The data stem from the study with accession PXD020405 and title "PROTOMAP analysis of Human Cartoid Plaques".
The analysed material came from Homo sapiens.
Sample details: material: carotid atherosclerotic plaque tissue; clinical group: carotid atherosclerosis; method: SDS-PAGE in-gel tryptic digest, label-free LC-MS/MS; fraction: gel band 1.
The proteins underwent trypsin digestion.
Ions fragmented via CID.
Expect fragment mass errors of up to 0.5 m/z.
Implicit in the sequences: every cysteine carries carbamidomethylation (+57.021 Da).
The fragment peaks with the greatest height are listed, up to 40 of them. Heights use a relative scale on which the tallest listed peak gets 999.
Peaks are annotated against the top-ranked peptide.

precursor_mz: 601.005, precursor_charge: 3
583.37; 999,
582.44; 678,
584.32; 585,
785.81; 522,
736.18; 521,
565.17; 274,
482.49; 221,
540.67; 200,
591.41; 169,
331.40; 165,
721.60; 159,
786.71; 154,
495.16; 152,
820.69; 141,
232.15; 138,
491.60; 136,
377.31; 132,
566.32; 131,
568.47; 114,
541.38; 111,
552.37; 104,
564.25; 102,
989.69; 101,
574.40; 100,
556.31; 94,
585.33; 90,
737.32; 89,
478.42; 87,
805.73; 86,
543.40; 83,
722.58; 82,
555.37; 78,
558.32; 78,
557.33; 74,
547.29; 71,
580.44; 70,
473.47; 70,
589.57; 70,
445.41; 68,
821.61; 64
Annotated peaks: none
Best hit: unidentified
Measured neutral mass: 1799.993 Da